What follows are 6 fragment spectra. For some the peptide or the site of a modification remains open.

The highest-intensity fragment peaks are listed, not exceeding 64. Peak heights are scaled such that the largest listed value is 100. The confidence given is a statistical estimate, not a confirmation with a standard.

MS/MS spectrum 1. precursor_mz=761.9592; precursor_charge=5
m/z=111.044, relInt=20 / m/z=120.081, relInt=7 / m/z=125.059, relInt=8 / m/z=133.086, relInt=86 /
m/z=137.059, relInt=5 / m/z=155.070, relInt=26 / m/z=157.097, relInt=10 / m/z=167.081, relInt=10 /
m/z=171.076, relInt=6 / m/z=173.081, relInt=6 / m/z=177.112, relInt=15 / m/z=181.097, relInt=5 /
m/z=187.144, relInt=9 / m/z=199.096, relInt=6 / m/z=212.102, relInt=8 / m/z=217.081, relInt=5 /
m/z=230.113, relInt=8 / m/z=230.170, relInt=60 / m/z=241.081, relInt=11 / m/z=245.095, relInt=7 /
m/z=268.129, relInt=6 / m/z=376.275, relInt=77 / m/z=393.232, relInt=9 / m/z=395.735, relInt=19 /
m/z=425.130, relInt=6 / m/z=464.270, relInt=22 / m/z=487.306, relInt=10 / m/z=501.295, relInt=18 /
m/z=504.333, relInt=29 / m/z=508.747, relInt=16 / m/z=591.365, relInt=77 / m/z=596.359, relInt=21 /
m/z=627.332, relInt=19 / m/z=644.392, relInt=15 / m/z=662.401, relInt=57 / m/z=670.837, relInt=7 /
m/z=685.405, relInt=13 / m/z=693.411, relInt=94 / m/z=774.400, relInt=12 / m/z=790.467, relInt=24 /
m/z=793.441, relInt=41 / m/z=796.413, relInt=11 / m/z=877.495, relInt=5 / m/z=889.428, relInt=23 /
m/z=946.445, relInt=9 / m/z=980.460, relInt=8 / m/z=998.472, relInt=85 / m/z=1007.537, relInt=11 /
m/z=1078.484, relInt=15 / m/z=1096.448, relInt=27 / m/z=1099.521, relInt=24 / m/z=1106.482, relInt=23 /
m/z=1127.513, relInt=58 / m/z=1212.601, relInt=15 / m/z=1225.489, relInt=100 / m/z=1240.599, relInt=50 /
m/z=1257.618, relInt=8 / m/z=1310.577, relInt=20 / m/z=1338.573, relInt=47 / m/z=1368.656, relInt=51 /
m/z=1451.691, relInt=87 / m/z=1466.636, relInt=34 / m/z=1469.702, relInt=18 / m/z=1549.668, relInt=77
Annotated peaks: 376.275 y1 | 504.333 y2 | 591.365 y3 | 662.401 y4 | 793.441 y5 | 1007.537 y7 | 501.295 b2 | 1096.448 b7 | 1225.489 b8 | 1338.573 b9 | 1466.636 b10 | 487.306 y2-NH3 | 644.392 y4-H2O | 796.413 b5-H3PO4 | 998.472 b7-H3PO4 | 1127.513 b8-H3PO4 | 1240.599 b9-H3PO4 | 1368.656 b10-H3PO4 | 1469.702 b11-H3PO4 | 1549.668 b11-H2O | 1310.577 a9 | 212.102 int(QT-H2O) | 217.081 int(ES) | 230.113 int(QT) | 230.170 whole tag
Best hit: (tmt)-DRPS(ph)ESDELQTIQEDSAATSESLDVMASQK(tmt) (confidence 55%); or (tmt)-DRPSES(ph)DELQTIQEDSAATSESLDVMASQK(tmt) (confidence 35%)

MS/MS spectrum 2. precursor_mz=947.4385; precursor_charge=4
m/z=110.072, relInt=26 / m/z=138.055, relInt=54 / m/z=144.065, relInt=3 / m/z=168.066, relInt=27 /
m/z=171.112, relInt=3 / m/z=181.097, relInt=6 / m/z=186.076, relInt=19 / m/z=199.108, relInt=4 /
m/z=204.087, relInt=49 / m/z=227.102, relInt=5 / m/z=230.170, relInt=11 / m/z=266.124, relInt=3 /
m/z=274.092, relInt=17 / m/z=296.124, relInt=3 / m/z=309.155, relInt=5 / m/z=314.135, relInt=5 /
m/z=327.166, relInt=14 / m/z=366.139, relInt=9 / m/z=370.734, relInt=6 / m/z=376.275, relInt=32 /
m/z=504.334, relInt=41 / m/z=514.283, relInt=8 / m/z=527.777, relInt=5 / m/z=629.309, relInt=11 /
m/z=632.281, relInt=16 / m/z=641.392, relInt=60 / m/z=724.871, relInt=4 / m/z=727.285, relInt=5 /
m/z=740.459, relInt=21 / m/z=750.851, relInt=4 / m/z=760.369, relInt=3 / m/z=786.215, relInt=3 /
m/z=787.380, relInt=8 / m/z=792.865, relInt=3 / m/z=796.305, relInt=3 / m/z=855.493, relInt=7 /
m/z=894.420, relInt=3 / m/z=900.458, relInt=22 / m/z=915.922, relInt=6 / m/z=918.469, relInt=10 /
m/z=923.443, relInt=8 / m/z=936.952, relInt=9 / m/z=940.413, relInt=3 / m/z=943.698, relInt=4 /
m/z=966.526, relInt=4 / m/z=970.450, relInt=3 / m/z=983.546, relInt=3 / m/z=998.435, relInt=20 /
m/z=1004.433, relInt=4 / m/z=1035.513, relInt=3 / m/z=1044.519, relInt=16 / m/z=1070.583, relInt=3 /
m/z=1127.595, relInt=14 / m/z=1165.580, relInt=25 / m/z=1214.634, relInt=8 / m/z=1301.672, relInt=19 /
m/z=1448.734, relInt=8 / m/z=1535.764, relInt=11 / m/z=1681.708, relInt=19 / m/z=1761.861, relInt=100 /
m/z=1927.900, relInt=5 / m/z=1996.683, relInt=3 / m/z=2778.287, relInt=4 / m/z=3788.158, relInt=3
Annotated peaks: 376.275 y1 | 504.334 y2 | 641.392 y3 | 740.459 y4 | 370.734 y4(2+) | 855.493 y5 | 983.546 y6 | 1070.583 y7 | 1127.595 y8 | 1214.634 y9 | 1301.672 y10 | 1448.734 y11 | 724.871 y11(2+) | 1535.764 y12 | 1761.861 y14 | 1044.519 y17(2+) | 727.285 b4 | 998.435 b7 | 632.281 b9(2+) | 966.526 y6-NH3 | 936.952 y15-NH3(2+) | 1035.513 y17-H2O(2+) | 514.283 b3-H3PO4 | 629.309 b4-H3PO4 | 796.305 b5-H2O | 787.380 b6-H3PO4 | 900.458 b7-H3PO4 | 1165.580 b9-H3PO4 | 750.851 b12-H3PO4(2+) | 1681.708 b13-H2O | 940.413 b15-H2O(2+) | 1927.900 b16-H3PO4 | 1004.433 b16-H2O(2+) | 171.112 int(TP-CO) | 181.097 int(TP-H2O) | 199.108 int(TP) | 227.102 int(PE) | 266.124 int(HQ) | 296.124 int(PES-H2O) | 309.155 int(PTQ-H2O) | 314.135 int(PES) | 327.166 int(PTQ) | 110.072 Imm-H | 230.170 whole tag
Best hit: (tmt)-T(ph)NSDSALHQSTM(ox)TPTQPESFSSGSQDVHQK(tmt) (confidence 65%); or (tmt)-TNS(ph)DSALHQSTM(ox)TPTQPESFSSGSQDVHQK(tmt) (confidence 35%)

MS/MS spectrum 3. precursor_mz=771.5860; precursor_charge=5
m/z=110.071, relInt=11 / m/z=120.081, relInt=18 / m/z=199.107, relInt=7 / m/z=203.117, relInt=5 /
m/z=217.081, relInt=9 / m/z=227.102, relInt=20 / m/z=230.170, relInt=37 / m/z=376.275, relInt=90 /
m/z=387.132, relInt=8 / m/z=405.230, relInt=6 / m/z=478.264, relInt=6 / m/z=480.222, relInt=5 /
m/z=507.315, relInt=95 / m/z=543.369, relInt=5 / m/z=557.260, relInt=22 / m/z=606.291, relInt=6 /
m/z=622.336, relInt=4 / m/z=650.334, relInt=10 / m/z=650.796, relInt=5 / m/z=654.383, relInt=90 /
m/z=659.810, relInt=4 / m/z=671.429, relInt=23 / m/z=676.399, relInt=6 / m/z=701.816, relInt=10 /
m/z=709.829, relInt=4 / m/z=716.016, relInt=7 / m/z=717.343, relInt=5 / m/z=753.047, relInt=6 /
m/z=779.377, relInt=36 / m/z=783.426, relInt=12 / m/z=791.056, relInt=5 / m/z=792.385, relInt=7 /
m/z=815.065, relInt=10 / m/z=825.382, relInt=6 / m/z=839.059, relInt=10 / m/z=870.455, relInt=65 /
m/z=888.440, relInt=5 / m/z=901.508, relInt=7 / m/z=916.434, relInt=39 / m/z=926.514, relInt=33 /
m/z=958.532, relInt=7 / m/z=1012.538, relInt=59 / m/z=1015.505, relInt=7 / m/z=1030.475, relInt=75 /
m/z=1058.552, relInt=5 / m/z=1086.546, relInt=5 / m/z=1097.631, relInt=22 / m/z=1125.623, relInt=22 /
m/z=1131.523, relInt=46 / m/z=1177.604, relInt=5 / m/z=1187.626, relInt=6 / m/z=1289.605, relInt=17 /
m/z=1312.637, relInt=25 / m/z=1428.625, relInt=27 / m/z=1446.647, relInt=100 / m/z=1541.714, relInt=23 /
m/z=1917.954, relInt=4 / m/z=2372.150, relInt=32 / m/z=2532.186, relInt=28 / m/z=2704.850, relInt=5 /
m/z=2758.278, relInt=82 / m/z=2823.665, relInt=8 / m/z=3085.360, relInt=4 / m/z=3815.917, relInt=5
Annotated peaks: 376.275 y1 | 507.315 y2 | 654.383 y3 | 783.426 y4 | 870.455 y5 | 650.334 b4 | 779.377 b5 | 916.434 b6 | 1030.475 b7 | 1131.523 b8 | 1446.647 b10 | 1015.505 b13(2+) | 753.047 b15(3+) | 2372.150 b16 | 2532.186 b17 | 2758.278 b19 | 557.260 b8-H2O(2+) | 650.796 b9-NH3(2+) | 1428.625 b10-H2O | 622.336 a4 | 888.440 a6 | 199.107 int(EP-CO) | 217.081 int(SE) | 227.102 int(EP) | 387.132 int(C(cam)PE) | 926.514 int(PEK(tmt)NLD) | 110.071 Imm-H | 120.081 Imm-F | 230.170 whole tag
Best hit: (tmt)-GFSEEHNTWEPEK(tmt)NLDC(cam)PELISEFMK(tmt) (confidence 99%)
Mods: a TMT 6/10/11-plex tag on the N-terminus, a TMT 6/10/11-plex tag on K13, carbamidomethylation on C17 and a TMT 6/10/11-plex tag on K26
Molecular formula: C163[13C]12H264N37[15N]3O53S2
Bonds covered: 16 of 25

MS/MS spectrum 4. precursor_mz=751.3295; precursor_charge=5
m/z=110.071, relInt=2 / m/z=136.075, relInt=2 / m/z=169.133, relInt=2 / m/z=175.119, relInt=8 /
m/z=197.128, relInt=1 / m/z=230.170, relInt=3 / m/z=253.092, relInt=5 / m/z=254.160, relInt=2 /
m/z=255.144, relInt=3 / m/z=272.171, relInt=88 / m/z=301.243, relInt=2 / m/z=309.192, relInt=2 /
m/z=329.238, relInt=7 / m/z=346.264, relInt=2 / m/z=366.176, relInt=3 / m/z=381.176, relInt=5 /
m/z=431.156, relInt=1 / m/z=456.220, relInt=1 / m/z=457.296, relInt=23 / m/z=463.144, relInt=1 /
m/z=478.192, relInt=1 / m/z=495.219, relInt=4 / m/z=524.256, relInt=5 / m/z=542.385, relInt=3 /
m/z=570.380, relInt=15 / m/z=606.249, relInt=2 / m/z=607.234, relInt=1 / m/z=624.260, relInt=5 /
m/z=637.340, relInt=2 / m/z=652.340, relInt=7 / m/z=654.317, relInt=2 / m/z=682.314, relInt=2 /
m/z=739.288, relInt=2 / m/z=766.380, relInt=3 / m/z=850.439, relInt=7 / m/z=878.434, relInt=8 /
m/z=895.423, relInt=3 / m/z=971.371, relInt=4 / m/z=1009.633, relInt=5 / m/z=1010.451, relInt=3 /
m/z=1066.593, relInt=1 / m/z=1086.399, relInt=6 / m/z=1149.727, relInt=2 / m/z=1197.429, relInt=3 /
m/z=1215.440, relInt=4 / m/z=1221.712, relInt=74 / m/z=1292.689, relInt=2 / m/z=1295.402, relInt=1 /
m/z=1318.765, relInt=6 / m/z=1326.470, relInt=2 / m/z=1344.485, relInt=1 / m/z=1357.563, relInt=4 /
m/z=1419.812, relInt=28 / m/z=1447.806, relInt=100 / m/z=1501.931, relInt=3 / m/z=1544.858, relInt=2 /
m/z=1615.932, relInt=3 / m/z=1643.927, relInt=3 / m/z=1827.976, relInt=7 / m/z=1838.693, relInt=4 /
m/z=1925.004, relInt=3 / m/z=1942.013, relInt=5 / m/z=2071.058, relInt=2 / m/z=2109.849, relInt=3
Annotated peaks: 175.119 y1 | 272.171 y2 | 524.256 y4 | 637.340 y5 | 766.380 y6 | 895.423 y7 | 1010.451 y8 | 329.238 b1 | 457.296 b2 | 570.380 b3 | 1009.633 b7 | 1221.712 b9 | 1318.765 b10 | 1447.806 b11 | 1544.858 b12 | 1643.927 b13 | 254.160 y2-H2O | 255.144 y2-NH3 | 1357.563 y11-H3PO4 | 1827.976 b15-H3PO4 | 1942.013 b16-H3PO4 | 2071.058 b17-H3PO4 | 301.243 a1 | 542.385 a3 | 1419.812 a11 | 1615.932 a13 | 169.133 int(PV-CO) | 197.128 int(PV) | 253.092 int(HD) | 366.176 int(IHD) | 456.220 int(SRPD) | 495.219 int(EIHD) | 652.340 int(PVSRPD) | 110.071 Imm-H | 136.075 Imm-Y | 230.170 whole tag
Best hit: (tmt)-VQIPVSRPDPEPVS(ph)DNEEDS(ph)YDEEIHDPR (confidence 90%); or (tmt)-VQIPVSRPDPEPVS(ph)DNEEDSY(ph)DEEIHDPR (confidence 10%)
Mods: a TMT 6/10/11-plex tag on the N-terminus, phosphorylation on S14 and phosphorylation on S20
Molecular formula: C150[13C]4H237N40[15N]O64P2
Bonds covered: 16 of 28

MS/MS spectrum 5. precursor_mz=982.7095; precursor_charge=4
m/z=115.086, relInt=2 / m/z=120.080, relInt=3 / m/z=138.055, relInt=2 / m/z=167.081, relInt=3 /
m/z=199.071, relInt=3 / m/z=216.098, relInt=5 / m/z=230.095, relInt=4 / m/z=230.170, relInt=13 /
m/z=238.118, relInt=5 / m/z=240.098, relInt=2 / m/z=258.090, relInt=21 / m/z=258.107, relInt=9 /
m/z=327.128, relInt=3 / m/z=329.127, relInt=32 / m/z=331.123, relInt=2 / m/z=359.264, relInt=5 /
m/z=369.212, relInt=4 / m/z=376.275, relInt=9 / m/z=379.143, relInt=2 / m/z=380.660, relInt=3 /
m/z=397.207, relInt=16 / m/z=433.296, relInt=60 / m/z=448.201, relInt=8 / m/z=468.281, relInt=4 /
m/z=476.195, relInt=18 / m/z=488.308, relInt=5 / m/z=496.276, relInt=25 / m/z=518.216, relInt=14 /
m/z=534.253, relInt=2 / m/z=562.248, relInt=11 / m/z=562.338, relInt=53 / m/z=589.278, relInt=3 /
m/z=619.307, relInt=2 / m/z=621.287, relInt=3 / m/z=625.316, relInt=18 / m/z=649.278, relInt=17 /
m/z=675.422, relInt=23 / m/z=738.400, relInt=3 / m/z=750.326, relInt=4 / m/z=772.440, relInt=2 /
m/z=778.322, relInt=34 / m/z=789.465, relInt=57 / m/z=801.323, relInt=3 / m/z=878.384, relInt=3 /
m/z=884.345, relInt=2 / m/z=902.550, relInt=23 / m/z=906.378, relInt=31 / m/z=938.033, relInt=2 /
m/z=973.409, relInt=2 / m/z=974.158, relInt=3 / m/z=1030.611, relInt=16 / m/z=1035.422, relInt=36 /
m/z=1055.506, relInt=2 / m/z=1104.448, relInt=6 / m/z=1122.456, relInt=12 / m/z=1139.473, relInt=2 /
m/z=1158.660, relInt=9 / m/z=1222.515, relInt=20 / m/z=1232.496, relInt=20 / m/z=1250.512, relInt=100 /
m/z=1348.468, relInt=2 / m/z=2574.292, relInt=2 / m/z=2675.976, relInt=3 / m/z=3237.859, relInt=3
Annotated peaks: 376.275 y1 | 433.296 y2 | 562.338 y3 | 675.422 y4 | 789.465 y5 | 902.550 y6 | 1030.611 y7 | 1158.660 y8 | 562.248 b3 | 649.278 b4 | 778.322 b5 | 906.378 b6 | 1035.422 b7 | 1122.456 b8 | 1250.512 b9 | 772.440 y5-NH3 | 1104.448 b8-H2O | 1232.496 b9-H2O | 534.253 a3 | 621.287 a4 | 750.326 a5 | 878.384 a6 | 1222.515 a9 | 216.098 int(SQ) | 230.095 int(PC(cam)-CO) | 240.098 int(EQ-H2O) | 258.090 int(PC(cam)) | 258.107 int(EQ) | 329.127 int(PC(cam)A) | 331.123 int(SDQ) | 379.143 int(C(cam)AF) | 476.195 int(PC(cam)AF) | 589.278 int(PC(cam)AFI) | 120.080 Imm-F | 230.170 whole tag
Best hit: (tmt)-DGC(cam)SEQESQPC(cam)AFIGIGNSDQEMQQLNLEGK(tmt) (confidence 99%)
Mods: a TMT 6/10/11-plex tag on the N-terminus, carbamidomethylation on C3, carbamidomethylation on C11 and a TMT 6/10/11-plex tag on K31
Molecular formula: C156[13C]8H261N43[15N]2O60S3
Bonds covered: 15 of 30

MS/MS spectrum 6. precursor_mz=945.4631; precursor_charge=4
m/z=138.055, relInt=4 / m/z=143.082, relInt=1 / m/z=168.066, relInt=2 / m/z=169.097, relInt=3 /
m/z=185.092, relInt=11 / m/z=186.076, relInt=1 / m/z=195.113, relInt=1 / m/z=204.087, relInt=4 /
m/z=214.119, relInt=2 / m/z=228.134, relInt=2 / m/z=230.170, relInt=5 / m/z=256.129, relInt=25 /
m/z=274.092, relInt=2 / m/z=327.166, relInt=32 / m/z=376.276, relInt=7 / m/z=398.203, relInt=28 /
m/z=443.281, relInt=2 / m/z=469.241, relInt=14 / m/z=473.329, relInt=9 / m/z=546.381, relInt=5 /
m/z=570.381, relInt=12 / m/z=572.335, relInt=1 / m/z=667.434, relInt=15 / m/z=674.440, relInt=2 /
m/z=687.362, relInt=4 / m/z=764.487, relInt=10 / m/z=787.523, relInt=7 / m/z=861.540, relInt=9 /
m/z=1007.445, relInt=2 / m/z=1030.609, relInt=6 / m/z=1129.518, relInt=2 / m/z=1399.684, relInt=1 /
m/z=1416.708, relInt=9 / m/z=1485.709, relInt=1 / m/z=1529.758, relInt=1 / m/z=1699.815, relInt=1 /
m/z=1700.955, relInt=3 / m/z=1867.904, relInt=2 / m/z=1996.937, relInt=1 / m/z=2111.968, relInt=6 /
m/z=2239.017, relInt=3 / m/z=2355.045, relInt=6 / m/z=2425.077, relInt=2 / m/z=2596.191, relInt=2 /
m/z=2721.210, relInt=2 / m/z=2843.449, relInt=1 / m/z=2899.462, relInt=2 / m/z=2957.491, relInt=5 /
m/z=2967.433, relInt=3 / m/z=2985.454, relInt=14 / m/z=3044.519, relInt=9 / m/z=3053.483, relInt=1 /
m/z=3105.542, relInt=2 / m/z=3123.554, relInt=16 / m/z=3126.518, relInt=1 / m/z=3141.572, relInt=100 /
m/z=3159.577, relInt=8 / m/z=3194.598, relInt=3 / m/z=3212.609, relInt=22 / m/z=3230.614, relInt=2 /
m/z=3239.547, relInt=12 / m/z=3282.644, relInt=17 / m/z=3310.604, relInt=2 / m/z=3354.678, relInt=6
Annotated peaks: 376.276 y1 | 546.381 y3 | 674.440 y4 | 787.523 y5 | 1030.609 y7 | 3239.547 y26 | 3310.604 y27 | 185.092 b2 | 256.129 b3 | 327.166 b4 | 398.203 b5 | 469.241 b6 | 1700.955 y11-H3PO4 | 2843.449 y22-H3PO4 | 2957.491 y24-H3PO4 | 3044.519 y25-H3PO4 | 3141.572 y26-H3PO4 | 3212.609 y27-H3PO4 | 3354.678 y29-H3PO4 | 228.134 a3 | 143.082 int(AA) | 169.097 int(AP) | 214.119 int(AAA) | 230.170 whole tag
Best hit: (ac)-AAAAAAAPSGGGGGGEEERLEEK(tmt)S(ph)EDQDLQGLK(tmt) (confidence 75%); or (ac)-AAAAAAAPS(ph)GGGGGGEEERLEEK(tmt)SEDQDLQGLK(tmt) (confidence 15%)

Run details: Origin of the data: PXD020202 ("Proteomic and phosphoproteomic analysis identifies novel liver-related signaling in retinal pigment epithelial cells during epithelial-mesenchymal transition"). The biological material was derived from Homo sapiens. Urea lysis, reduction/alkylation, trypsin digestion, TMT 10-plex labelling, high-pH reversed-phase fractionation (24 global, 12 Fe3+-IMAC phospho fractions), nano C18 LC on Q Exactive, data-dependent HCD top 12. Protease: trypsin. These spectra were measured on Q Exactive. Note that fragments of known charge are reported as if singly charged.